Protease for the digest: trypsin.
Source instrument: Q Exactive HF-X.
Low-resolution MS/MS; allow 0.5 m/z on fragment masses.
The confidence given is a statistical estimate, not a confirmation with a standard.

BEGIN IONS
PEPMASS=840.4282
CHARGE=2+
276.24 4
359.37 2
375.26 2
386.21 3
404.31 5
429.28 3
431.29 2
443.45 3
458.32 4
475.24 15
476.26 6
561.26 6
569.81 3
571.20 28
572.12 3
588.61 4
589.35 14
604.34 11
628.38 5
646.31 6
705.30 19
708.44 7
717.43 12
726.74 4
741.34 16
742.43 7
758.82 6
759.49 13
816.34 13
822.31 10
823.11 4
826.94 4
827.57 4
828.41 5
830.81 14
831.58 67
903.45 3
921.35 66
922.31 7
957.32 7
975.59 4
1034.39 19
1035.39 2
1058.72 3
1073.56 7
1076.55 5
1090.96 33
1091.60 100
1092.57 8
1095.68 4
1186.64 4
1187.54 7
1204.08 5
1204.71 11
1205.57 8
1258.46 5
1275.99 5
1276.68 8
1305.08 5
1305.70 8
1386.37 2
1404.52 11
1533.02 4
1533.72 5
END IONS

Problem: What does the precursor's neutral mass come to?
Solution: Result 1678.842 Da; calc: (m/z − 1.00728) × 2.

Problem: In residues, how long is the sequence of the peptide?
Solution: Number of residues: 15.

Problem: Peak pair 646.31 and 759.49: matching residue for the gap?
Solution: The spacing of 113.18 matches leucine or isoleucine (L/I), whose residue mass is 113.08.

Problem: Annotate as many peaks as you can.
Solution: 276.24 = y2, 375.26 = b3, 386.21 = y3-18, 404.31 = y3, 475.24 = y4, 561.26 = a5, 571.20 = b5-18, 572.12 = b5-18 M+1, 589.35 = b5, 604.34 = y5, 628.38 = b6-18, 646.31 = b6, 705.30 = y6, 717.43 = y13(2+), 741.34 = b7-18, 759.49 = b7, 816.34 = y7-18, 828.41 = b8-18, 831.58 = precursor-18(2+), 903.45 = y8-18, 921.35 = y8, 922.31 = y8 M+1, 975.59 = b9, 1034.39 = y9, 1035.39 = y9 M+1, 1058.72 = b10-18, 1073.56 = y10-18, 1076.55 = b10, 1091.60 = y10, 1092.57 = y10 M+1, 1186.64 = y11-18, 1204.71 = y11, 1276.68 = b12, 1305.70 = y12, 1404.52 = b13, 1533.72 = b14

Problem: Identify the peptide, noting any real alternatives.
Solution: VFQTIGLSETEAQEK [99%]

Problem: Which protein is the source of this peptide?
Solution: Aspartate--tRNA(Asp/Asn) ligase (aspS, B1XNY9, Picosynechococcus sp.), residues 506 to 520.